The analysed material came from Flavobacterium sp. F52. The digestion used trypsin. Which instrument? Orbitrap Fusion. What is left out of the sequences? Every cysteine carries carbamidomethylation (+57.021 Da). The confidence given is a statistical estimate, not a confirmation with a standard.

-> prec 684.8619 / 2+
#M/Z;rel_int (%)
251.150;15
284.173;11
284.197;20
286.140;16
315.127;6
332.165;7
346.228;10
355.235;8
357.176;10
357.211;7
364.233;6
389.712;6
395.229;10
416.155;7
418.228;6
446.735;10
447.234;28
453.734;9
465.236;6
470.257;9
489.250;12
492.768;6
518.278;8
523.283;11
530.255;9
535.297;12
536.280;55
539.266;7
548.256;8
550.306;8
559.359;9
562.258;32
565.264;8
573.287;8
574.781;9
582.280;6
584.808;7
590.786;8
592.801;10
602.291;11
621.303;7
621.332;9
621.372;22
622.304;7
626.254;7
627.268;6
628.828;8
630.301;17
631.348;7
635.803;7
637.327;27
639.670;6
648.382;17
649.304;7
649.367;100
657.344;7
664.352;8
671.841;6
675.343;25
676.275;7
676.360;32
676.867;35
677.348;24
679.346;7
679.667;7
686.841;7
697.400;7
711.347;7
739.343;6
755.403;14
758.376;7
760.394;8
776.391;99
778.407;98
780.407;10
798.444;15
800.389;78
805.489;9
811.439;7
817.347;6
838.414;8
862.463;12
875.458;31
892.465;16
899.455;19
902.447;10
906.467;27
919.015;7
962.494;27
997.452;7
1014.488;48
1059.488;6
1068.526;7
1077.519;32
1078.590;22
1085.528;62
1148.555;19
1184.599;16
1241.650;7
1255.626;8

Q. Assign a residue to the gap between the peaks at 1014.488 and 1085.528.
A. The match is alanine (A): gap 71.040, residue mass 71.037.

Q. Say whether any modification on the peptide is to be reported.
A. None to report.

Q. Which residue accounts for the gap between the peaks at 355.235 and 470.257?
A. gap=115.022; residue=aspartate (D); residue mass=115.027

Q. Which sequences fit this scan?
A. LAVADVYNQTFK
Estimated probability: 99%
Close rivals: none

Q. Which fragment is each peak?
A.
y3	395.229
y4	523.283
y5	637.327
y6	800.389
y7	899.455
y8	1014.488
y9	1085.528
y10	1184.599
y10^2	592.801
y11	1255.626
b3	284.197
b4	355.235
b5	470.257
y8-NH3	997.452
p-NH3^2	676.360
int(VAD)	286.140
int(AVAD)	357.176
p-NH3^2 13C	676.867

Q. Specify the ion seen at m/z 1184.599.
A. The m/z 1184.599 peak is y10, meaning the last 10 residues (VADVYNQTFK), charge 1+.

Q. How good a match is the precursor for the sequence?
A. The calculated value is m/z 684.8615, and the resulting error is +0.5 ppm.